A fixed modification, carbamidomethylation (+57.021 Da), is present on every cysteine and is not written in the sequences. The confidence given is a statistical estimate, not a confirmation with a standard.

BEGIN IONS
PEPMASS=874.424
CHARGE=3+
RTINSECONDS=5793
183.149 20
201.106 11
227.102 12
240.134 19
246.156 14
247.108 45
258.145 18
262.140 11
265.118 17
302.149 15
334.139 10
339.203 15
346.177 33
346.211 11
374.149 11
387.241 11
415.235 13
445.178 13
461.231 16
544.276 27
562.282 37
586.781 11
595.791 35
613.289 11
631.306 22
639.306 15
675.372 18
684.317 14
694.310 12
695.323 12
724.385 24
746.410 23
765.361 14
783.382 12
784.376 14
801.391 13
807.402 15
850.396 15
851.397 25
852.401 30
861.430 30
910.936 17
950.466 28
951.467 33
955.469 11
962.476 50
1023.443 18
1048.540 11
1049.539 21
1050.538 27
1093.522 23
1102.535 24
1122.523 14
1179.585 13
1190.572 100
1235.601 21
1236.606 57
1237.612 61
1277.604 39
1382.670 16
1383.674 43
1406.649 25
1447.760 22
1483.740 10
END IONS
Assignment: GVTVNCVAPGFIESPMTDALTDAQK (confidence 99%)
Calculated monoisotopic mass: 2620.2513 Da
Share of listed intensity explained: 48%
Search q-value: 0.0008
Order not shown by the fragments: G1-T3, V4-A8, P9-G10, A23-K25
Fragment assignments: {"y11": 1190.572, "y9": 962.476, "y12": 1277.604, "y5": 562.282, "y11++": 595.791, "y8": 861.430, "y5-H2O": 544.276, "y13": 1406.649, "b11": 1102.535, "y10": 1093.522, "y7": 746.410, "internal PGFIES": 631.306, "b3-H2O": 240.134, "y6": 675.372, "b3": 258.145, "y17++": 910.936, "y4": 461.231, "internal PGF": 302.149, "b4-H2O": 339.203, "y12++": 639.306, "b8-NH3": 784.376, "internal ESPM": 445.178, "internal PGFI": 415.235, "b8": 801.391, "y13-NH3++": 695.323, "b8-H2O": 783.382, "y11-H2O++": 586.781, "b10": 955.469, "y3": 346.211, "internal VNC": 374.149}

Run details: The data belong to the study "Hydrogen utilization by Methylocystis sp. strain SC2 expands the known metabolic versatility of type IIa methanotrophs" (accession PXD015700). The sample under study is from Methylocystis hydrogenophila. The sample: strain: SC2; material: cells. Digestion protease: trypsin. Instrument of acquisition: Q Exactive.